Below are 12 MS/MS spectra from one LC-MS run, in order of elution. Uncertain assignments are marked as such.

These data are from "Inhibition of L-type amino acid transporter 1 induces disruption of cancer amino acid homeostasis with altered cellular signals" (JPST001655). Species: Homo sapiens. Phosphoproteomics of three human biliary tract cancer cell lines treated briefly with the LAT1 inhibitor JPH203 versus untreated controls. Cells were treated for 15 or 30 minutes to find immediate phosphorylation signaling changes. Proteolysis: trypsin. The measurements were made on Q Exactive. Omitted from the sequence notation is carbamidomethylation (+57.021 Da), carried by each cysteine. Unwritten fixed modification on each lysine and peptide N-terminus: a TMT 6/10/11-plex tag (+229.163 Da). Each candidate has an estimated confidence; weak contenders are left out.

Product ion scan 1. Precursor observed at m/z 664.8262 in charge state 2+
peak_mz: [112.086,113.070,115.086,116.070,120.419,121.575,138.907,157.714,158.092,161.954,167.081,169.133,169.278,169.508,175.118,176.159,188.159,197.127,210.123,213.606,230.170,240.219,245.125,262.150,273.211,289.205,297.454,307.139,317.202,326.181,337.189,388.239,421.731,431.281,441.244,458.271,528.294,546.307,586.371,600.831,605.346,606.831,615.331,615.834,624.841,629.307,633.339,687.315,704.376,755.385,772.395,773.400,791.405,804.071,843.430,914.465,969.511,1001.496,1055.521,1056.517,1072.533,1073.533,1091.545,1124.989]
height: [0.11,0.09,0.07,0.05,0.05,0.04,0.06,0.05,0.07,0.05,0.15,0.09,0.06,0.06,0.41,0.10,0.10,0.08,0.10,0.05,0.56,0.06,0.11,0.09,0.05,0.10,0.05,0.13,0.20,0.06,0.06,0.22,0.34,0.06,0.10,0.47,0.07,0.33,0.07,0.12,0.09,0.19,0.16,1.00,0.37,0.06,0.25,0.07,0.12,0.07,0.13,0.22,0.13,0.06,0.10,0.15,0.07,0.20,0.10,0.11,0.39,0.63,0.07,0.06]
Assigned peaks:
| m/z | ion |
|---|---|
| 175.118 | y(1) +R |
| 262.150 | y(2) +S |
| 458.271 | y(4) +PV |
| 317.202 | b(1) +S |
| 388.239 | b(2) +A |
| 546.307 | b(4) +AS |
| 633.339 | b(5) +S |
| 704.376 | b(6) +A |
| 158.092 | y(1)-NH3 |
| 245.125 | y(2)-NH3 |
| 441.244 | y(4)-NH3 |
| 772.395 | y(8)-H3PO4 |
| 843.430 | y(9)-H3PO4 |
| 914.465 | y(10)-H3PO4 |
| 528.294 | b(4)-H2O |
| 615.331 | b(5)-H2O |
| 773.400 | b(7)-H3PO4 |
| 969.511 | b(9)-H3PO4 |
| 289.205 | a(1) |
| 431.281 | a(3) |
| 605.346 | a(5) |
| 615.834 | parent-H3PO4 2+ |
| 169.133 | int. PV-CO |
| 197.127 | int. PV |
| 112.086 | imm(R-NH3) |
| 230.170 | cleaved tag |
Rank 1: SAASSAS(+79.97)PVSR - 0.99
Elemental formula: C48[13C]4H91N15[15N]O22P
Theoretical neutral mass: 1327.6336 Da
Organism: Homo sapiens
Observed mass: 1327.638 Da

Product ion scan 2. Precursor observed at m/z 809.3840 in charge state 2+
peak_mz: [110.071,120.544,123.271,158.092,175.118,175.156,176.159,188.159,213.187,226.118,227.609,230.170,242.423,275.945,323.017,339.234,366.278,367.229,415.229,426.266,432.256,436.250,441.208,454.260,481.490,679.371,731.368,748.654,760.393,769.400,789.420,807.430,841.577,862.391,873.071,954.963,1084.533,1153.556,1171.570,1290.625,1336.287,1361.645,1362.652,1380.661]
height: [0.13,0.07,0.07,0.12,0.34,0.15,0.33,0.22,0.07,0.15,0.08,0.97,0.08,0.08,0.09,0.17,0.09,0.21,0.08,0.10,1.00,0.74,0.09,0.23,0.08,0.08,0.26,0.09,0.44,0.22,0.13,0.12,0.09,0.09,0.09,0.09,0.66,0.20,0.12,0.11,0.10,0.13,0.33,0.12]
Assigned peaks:
| m/z | ion |
|---|---|
| 175.118 | y(1) +R |
| 432.256 | y(4) +GSL |
| 367.229 | b(1) +H |
| 454.260 | b(2) +S |
| 679.371 | b(4) +PQ |
| 807.430 | b(5) +Q |
| 158.092 | y(1)-NH3 |
| 415.229 | y(4)-NH3 |
| 1153.556 | y(11)-H3PO4 |
| 436.250 | b(2)-H2O |
| 789.420 | b(5)-H2O |
| 339.234 | a(1) |
| 426.266 | a(2) |
| 760.393 | parent-H3PO4 2+ |
| 226.118 | int. PQ |
| 441.208 | int. SPQQ |
| 110.071 | imm(H) |
| 230.170 | cleaved tag |
Rank 1: HSPQQPS(+79.97)N(+0.98)GSLR - 0.75
Observed mass: 1616.753 Da

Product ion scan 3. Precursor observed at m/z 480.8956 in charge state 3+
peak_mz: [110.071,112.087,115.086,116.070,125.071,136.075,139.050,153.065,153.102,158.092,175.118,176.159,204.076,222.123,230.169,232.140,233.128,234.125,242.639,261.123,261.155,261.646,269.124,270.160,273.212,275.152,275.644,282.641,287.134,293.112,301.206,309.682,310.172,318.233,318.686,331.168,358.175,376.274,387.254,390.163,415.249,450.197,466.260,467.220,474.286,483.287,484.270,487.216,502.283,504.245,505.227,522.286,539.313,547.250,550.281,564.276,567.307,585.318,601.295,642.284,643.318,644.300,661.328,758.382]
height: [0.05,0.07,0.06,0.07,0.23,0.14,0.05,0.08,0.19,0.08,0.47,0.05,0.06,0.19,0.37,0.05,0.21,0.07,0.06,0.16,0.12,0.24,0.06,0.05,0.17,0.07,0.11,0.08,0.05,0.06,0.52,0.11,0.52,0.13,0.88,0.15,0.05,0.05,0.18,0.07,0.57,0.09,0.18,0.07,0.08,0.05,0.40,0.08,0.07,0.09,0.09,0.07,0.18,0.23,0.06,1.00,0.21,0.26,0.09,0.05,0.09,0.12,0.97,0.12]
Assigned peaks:
| m/z | ion |
|---|---|
| 175.118 | y(1) +R |
| 467.220 | y(3) +YE |
| 564.276 | y(4) +P |
| 282.641 | y(4) 2+ |
| 661.328 | y(5) +P |
| 331.168 | y(5) 2+ |
| 758.382 | y(6) +P |
| 301.206 | b(1) +A |
| 415.249 | b(2) +N |
| 502.283 | b(3) +S |
| 158.092 | y(1)-NH3 |
| 287.134 | y(2)-NH3 |
| 450.197 | y(3)-NH3 |
| 547.250 | y(4)-NH3 |
| 643.318 | y(5)-H2O |
| 644.300 | y(5)-NH3 |
| 484.270 | b(3)-H2O |
| 585.318 | b(4)-H3PO4 |
| 273.212 | a(1) |
| 387.254 | a(2) |
| 474.286 | a(3) |
| 233.128 | int. PY-CO |
| 261.123 | int. PY |
| 293.112 | int. YE |
| 358.175 | int. PPY |
| 390.163 | int. PYE |
| 487.216 | int. PPYE |
| 112.087 | imm(R-NH3) |
| 136.075 | imm(Y) |
| 230.169 | cleaved tag |
Rank 1: ANST(+79.97)PPPYER - 0.75 or ANS(+79.97)TPPPYER - 0.25
Localization is not certain.
Organism: Homo sapiens
Observed mass: 1439.665 Da

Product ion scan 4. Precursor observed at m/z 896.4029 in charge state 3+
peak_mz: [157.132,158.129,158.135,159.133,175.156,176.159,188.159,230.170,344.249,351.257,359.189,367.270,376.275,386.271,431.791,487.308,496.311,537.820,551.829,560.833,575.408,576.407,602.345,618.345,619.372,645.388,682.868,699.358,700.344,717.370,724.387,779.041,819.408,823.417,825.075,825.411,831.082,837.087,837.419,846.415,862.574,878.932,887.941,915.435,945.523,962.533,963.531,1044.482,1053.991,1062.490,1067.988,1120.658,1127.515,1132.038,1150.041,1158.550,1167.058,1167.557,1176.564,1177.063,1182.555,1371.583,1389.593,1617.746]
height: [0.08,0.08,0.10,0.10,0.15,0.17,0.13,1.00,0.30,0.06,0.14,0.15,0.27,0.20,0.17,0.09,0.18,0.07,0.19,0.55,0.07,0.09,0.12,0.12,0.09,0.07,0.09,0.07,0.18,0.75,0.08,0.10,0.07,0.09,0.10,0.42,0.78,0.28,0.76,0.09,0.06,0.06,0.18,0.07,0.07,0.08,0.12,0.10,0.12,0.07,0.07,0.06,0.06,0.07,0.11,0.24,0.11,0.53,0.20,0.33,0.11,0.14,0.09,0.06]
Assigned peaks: no assignments
Rank 1: unknown
Observed mass: 2686.187 Da

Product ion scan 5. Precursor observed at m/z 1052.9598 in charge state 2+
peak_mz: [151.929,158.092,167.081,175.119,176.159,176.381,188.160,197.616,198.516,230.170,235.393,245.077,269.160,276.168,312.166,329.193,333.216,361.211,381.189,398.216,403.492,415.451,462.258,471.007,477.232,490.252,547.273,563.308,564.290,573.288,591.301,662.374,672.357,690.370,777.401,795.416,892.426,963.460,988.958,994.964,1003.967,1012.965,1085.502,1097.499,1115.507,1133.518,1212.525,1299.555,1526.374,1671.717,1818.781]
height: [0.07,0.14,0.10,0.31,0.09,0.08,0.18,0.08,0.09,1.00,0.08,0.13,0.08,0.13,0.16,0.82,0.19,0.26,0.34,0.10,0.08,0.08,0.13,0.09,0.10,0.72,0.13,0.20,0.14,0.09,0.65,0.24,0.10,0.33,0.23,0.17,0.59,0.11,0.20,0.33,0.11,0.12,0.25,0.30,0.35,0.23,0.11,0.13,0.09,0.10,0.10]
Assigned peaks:
| m/z | ion |
|---|---|
| 175.119 | y(1) +R |
| 329.193 | y(3) +PG |
| 361.211 | b(1) +M |
| 490.252 | b(2) +E |
| 591.301 | b(3) +T |
| 690.370 | b(4) +V |
| 777.401 | b(5) +S |
| 892.426 | b(6) +N(+0.98) |
| 963.460 | b(7) +A |
| 158.092 | y(1)-NH3 |
| 312.166 | y(3)-NH3 |
| 398.216 | y(4)-H2O |
| 1115.507 | y(12)-H3PO4 |
| 573.288 | b(3)-H2O |
| 672.357 | b(4)-H2O |
| 333.216 | a(1) |
| 462.258 | a(2) |
| 563.308 | a(3) |
| 662.374 | a(4) |
| 1003.967 | parent-H3PO4 2+ |
| 230.170 | cleaved tag |
Rank 1: METVSN(+0.98)AS(+79.97)SSSNPSSPGR - 0.85
Elemental formula: C77[13C]4H135N23[15N]O37PS
Theoretical neutral mass: 2103.8983 Da
Organism: Homo sapiens
Observed mass: 2103.905 Da

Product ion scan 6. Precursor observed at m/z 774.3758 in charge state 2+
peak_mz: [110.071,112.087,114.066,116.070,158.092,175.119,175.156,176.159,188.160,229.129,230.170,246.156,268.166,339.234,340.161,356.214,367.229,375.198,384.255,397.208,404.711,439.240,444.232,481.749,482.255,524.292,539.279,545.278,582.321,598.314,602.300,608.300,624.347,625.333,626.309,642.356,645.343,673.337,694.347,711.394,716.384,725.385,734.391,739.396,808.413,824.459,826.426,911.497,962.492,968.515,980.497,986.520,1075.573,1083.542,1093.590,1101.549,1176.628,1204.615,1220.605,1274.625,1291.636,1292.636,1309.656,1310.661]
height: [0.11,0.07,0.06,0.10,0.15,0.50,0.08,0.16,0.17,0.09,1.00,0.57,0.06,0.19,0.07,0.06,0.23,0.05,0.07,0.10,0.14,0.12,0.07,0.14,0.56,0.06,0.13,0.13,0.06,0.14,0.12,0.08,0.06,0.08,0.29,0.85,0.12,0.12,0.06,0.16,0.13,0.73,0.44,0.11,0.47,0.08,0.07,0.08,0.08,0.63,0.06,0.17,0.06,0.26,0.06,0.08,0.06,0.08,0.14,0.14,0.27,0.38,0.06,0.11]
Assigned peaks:
| m/z | ion |
|---|---|
| 175.119 | y(1) +R |
| 246.156 | y(2) +A |
| 375.198 | y(3) +E |
| 642.356 | y(6) +PGL |
| 367.229 | b(1) +H |
| 482.255 | b(2) +N(+0.98) |
| 539.279 | b(3) +G |
| 626.309 | b(4) +S |
| 739.396 | b(5) +L |
| 158.092 | y(1)-NH3 |
| 229.129 | y(2)-NH3 |
| 624.347 | y(6)-H2O |
| 625.333 | y(6)-NH3 |
| 824.459 | y(8)-H3PO4 |
| 911.497 | y(9)-H3PO4 |
| 968.515 | y(10)-H3PO4 |
| 1083.542 | y(11)-H3PO4 |
| 608.300 | b(4)-H2O |
| 808.413 | b(6)-H3PO4 |
| 404.711 | b(6)-H3PO4 2+ |
| 962.492 | b(8)-H3PO4 |
| 481.749 | b(8)-H3PO4 2+ |
| 1075.573 | b(9)-H3PO4 |
| 1204.615 | b(10)-H3PO4 |
| 339.234 | a(1) |
| 598.314 | a(4) |
| 711.394 | a(5) |
| 725.385 | parent-H3PO4 2+ |
| 268.166 | int. PGL |
| 397.208 | int. PGLE |
| 110.071 | imm(H) |
| 112.087 | imm(R-NH3) |
| 230.170 | cleaved tag |
Rank 1: HN(+0.98)GSLS(+79.97)PGLEAR - 0.90
Elemental formula: C59[13C]4H104N18[15N]O24P
Theoretical neutral mass: 1546.7344 Da
Organism: Homo sapiens
Observed mass: 1546.737 Da

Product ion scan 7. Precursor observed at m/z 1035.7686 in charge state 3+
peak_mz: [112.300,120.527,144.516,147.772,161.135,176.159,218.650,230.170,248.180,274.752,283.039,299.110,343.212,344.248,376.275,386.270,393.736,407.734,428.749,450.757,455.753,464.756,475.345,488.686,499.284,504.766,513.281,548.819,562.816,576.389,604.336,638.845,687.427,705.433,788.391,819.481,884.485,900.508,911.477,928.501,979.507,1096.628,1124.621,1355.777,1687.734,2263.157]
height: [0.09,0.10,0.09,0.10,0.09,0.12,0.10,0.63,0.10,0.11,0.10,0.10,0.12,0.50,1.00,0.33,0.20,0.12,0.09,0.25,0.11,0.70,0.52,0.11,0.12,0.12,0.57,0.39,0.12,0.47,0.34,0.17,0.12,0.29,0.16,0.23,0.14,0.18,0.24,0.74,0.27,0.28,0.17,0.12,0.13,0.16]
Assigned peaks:
| m/z | ion |
|---|---|
| 376.275 | y(1) +K |
| 475.345 | y(2) +V |
| 576.389 | y(3) +T |
| 705.433 | y(4) +E |
| 819.481 | y(5) +N |
| 979.507 | y(6) +C |
| 386.270 | b(1) +R |
| 407.734 | b(5) 2+ |
| 928.501 | b(6) +N |
| 464.756 | b(6) 2+ |
| 513.281 | b(7) 2+ +P |
| 1124.621 | b(8) +V |
| 562.816 | b(8) 2+ |
| 687.427 | y(4)-H2O |
| 911.477 | b(6)-NH3 |
| 455.753 | b(6)-H2O 2+ |
| 504.766 | b(7)-NH3 2+ |
| 604.336 | b(9)-H3PO4 2+ |
| 900.508 | a(6) |
| 1096.628 | a(8) |
| 230.170 | cleaved tag |
Rank 1: RPTETNPVT(+79.97)S(+79.97)NS(+79.97)DEECNETVK - 0.98
Elemental formula: C111[13C]8H198N31[15N]2O55P3S
Theoretical neutral mass: 3104.2854 Da
Organism: Homo sapiens
Observed mass: 3104.284 Da

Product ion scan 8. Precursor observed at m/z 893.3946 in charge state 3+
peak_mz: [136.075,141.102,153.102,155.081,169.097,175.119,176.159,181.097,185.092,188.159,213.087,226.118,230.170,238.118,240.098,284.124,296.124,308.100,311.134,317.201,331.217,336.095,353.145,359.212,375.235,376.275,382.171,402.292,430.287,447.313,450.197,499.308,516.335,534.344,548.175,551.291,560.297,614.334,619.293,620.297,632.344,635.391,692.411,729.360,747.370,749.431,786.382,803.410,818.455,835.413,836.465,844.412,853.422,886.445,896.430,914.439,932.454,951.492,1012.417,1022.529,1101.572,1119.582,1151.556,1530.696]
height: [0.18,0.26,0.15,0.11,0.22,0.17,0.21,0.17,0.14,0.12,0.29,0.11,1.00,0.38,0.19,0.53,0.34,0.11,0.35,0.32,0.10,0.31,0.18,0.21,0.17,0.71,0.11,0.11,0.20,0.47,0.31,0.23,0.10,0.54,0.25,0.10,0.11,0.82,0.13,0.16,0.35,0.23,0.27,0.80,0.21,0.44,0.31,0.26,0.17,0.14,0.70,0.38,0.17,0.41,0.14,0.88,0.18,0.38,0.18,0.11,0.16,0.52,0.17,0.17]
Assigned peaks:
| m/z | ion |
|---|---|
| 376.275 | y(1) +K |
| 447.313 | y(2) +A |
| 534.344 | y(3) +S |
| 635.391 | y(4) +T |
| 692.411 | y(5) +G |
| 749.431 | y(6) +G |
| 836.465 | y(7) +S |
| 951.492 | y(8) +D |
| 1022.529 | y(9) +A |
| 1119.582 | y(10) +P |
| 560.297 | y(10) 2+ |
| 317.201 | b(1) +S |
| 430.287 | b(2) +L |
| 1012.417 | b(7) |
| 516.335 | y(3)-H2O |
| 818.455 | y(7)-H2O |
| 1101.572 | y(10)-H2O |
| 551.291 | y(10)-H2O 2+ |
| 499.308 | b(3)-H3PO4 |
| 614.334 | b(4)-H3PO4 |
| 729.360 | b(5)-H3PO4 |
| 786.382 | b(6)-H3PO4 |
| 914.439 | b(7)-H3PO4 |
| 402.292 | a(2) |
| 141.102 | int. PA-CO |
| 155.081 | int. PG |
| 169.097 | int. PA |
| 185.092 | int. PD-CO |
| 213.087 | int. PD |
| 226.118 | int. QP |
| 284.124 | int. DPA |
| 336.095 | int. PGT(+79.97) |
| 548.175 | int. PGT(+79.97)PD |
| 230.170 | cleaved tag |
Rank 1: SLS(+79.97)DN(+0.98)GQPGT(+79.97)PDPADSGGTSAK - 0.90
Elemental formula: C98[13C]8H172N26[15N]2O48P2
Theoretical neutral mass: 2677.1563 Da
Organism: Homo sapiens
Observed mass: 2677.162 Da

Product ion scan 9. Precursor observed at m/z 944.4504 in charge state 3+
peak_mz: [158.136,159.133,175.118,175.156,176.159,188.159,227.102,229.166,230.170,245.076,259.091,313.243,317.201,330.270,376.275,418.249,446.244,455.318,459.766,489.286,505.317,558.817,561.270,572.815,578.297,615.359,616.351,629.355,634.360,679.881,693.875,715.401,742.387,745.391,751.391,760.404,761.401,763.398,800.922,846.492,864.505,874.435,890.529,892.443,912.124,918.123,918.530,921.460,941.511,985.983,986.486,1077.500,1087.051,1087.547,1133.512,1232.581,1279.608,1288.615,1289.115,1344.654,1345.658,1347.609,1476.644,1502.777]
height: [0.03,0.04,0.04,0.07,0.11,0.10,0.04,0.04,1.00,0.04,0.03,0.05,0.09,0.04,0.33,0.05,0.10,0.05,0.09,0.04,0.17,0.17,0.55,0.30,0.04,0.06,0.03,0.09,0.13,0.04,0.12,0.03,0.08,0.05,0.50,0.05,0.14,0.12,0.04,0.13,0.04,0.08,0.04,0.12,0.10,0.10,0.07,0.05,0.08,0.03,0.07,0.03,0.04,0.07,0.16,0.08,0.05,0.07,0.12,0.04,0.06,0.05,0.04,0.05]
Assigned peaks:
| m/z | ion |
|---|---|
| 376.275 | y(1) +K |
| 505.317 | y(2) +E |
| 634.360 | y(3) +E |
| 763.398 | y(4) +E |
| 892.443 | y(5) +E |
| 317.201 | b(1) +S |
| 446.244 | b(2) +E |
| 561.270 | b(3) +D |
| 918.530 | b(4) +K |
| 459.766 | b(4) 2+ |
| 572.815 | b(6) 2+ +PE |
| 629.355 | b(7) 2+ +I |
| 693.875 | b(8) 2+ +E |
| 751.391 | b(9) 2+ +D |
| 800.922 | b(10) 2+ +V |
| 616.351 | y(3)-H2O |
| 745.391 | y(4)-H2O |
| 874.435 | y(5)-H2O |
| 1133.512 | y(8)-H3PO4 |
| 1232.581 | y(9)-H3PO4 |
| 1347.609 | y(10)-H3PO4 |
| 1476.644 | y(11)-H3PO4 |
| 1087.051 | y(15)-H3PO4 2+ |
| 742.387 | b(9)-H2O 2+ |
| 921.460 | b(13)-H3PO4 2+ |
| 985.983 | b(14)-H3PO4 2+ |
| 418.249 | a(2) |
| 890.529 | a(4) |
| 227.102 | int. PE |
| 245.076 | int. ED |
| 259.091 | int. EE |
| 455.318 | int. KP |
| 230.170 | cleaved tag |
| 986.486 | b(14)-H3PO4 2+ 13C |
| 1087.547 | y(15)-H3PO4 2+ 13C |
Rank 1: SEDKPEIEDVGS(+79.97)DEEEEK - 0.99
Elemental formula: C107[13C]12H191N23[15N]3O50P
Theoretical neutral mass: 2830.3254 Da
Organism: Homo sapiens
Observed mass: 2830.329 Da

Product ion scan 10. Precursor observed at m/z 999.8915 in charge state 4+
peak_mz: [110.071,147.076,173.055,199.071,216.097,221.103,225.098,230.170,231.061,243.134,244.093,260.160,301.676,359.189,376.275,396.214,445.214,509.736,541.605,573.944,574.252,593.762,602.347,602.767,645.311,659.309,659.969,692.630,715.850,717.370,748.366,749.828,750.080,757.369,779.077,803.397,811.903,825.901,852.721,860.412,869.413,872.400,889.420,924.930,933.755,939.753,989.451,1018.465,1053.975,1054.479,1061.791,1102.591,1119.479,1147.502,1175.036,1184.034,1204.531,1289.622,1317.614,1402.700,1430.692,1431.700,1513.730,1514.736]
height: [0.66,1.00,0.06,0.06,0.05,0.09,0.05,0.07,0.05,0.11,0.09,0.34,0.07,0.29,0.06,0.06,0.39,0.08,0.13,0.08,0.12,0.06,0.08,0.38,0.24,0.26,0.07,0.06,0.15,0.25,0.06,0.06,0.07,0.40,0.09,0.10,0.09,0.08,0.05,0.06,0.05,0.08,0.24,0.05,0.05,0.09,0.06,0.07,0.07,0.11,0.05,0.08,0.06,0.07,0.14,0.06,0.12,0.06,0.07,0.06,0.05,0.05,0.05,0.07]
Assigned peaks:
| m/z | ion |
|---|---|
| 147.076 | y(1) +Q |
| 260.160 | y(2) +L |
| 602.347 | b(3) +TRD |
| 301.676 | b(3) 2+ |
| 717.370 | b(4) +D |
| 359.189 | b(4) 2+ |
| 889.420 | b(6) +GD |
| 445.214 | b(6) 2+ |
| 1018.465 | b(7) +E |
| 509.736 | b(7) 2+ |
| 1147.502 | b(8) +E |
| 574.252 | b(8) 2+ |
| 1204.531 | b(9) +G |
| 602.767 | b(9) 2+ |
| 1317.614 | b(10) +L |
| 659.309 | b(10) 2+ |
| 1430.692 | b(11) +L |
| 715.850 | b(11) 2+ |
| 243.134 | y(2)-NH3 |
| 757.369 | b(5)-NH3 |
| 872.400 | b(6)-NH3 |
| 593.762 | b(9)-H2O 2+ |
| 1513.730 | b(12)-H3PO4 |
| 825.901 | b(13)-H3PO4 2+ |
| 869.413 | b(14)-H3PO4 2+ |
| 1184.034 | b(19)-H3PO4 2+ |
| 1289.622 | a(10) |
| 1402.700 | a(11) |
| 173.055 | int. DG |
| 216.097 | int. QD-CO |
| 225.098 | int. HS |
| 231.061 | int. DD |
| 244.093 | int. QD |
| 110.071 | imm(H) |
| 230.170 | cleaved tag |
| 1431.700 | b(11) 13C |
| 1514.736 | b(12)-H3PO4 13C |
Rank 1: TRDDGDEEGLLT(+79.97)HSEEELEHS(+79.97)QDT(+79.97)DADDGALQ - 0.80
Observed mass: 3995.537 Da

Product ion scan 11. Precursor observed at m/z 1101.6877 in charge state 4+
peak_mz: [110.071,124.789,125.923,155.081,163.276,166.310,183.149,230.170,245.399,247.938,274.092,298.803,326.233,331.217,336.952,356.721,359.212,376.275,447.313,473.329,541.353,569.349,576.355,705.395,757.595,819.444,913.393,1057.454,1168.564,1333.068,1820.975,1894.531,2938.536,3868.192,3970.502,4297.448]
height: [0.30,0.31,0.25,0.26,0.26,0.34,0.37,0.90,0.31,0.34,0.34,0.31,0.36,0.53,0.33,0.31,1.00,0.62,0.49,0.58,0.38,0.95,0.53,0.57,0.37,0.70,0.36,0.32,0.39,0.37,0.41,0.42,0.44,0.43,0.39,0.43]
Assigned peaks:
| m/z | ion |
|---|---|
| 376.275 | y(1) +K |
| 447.313 | y(2) +A |
| 576.355 | y(3) +E |
| 705.395 | y(4) +E |
| 819.444 | y(5) +N |
| 359.212 | b(1) +E |
| 569.349 | b(3) +PI |
| 331.217 | a(1) |
| 541.353 | a(3) |
| 110.071 | imm(H) |
| 230.170 | cleaved tag |
Rank 1: EPIPEEQEMDFRPVDEGEECS(+79.97)DS(+79.97)EGS(+79.97)HNEEAK - 0.30
Observed mass: 4402.722 Da

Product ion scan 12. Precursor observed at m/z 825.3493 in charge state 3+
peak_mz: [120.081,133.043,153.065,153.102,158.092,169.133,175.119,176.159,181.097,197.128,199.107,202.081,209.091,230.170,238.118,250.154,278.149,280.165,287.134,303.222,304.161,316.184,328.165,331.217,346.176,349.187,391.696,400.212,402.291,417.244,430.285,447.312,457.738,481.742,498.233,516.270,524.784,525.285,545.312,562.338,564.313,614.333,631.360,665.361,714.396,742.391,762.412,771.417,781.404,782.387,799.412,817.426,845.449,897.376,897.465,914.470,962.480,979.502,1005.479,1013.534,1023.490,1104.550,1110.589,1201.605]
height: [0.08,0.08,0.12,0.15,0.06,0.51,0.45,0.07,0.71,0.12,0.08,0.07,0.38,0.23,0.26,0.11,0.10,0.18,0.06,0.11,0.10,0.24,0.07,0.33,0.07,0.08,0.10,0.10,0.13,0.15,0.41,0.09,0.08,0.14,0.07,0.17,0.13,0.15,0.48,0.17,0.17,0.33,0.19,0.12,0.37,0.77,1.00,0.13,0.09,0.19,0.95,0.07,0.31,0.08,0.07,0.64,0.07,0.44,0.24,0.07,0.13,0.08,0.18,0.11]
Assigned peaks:
| m/z | ion |
|---|---|
| 175.119 | y(1) +R |
| 304.161 | y(2) +E |
| 417.244 | y(3) +L |
| 564.313 | y(4) +F |
| 665.361 | y(5) +T |
| 762.412 | y(6) +P |
| 331.217 | b(1) +T |
| 430.285 | b(2) +V |
| 545.312 | b(3) +D |
| 158.092 | y(1)-NH3 |
| 287.134 | y(2)-NH3 |
| 845.449 | y(7)-H3PO4 |
| 1005.479 | y(8)-H3PO4 |
| 1104.550 | y(9)-H3PO4 |
| 1201.605 | y(10)-H3PO4 |
| 614.333 | b(4)-H3PO4 |
| 742.391 | b(5)-H3PO4 |
| 799.412 | b(6)-H3PO4 |
| 303.222 | a(1) |
| 402.291 | a(2) |
| 169.133 | int. PV-CO |
| 181.097 | int. PT-H2O |
| 197.128 | int. PV |
| 199.107 | int. PT |
| 328.165 | int. PTF-H2O |
| 346.176 | int. PTF |
| 120.081 | imm(F) |
| 133.043 | imm(C(cam)) |
| 230.170 | cleaved tag |
Rank 1: TVDS(+79.97)QGPT(+79.97)PVCT(+79.97)PTFLER - 0.98
Elemental formula: C94[13C]4H160N24[15N]O41P3S
Theoretical neutral mass: 2473.0242 Da
Organism: Homo sapiens
Observed mass: 2473.026 Da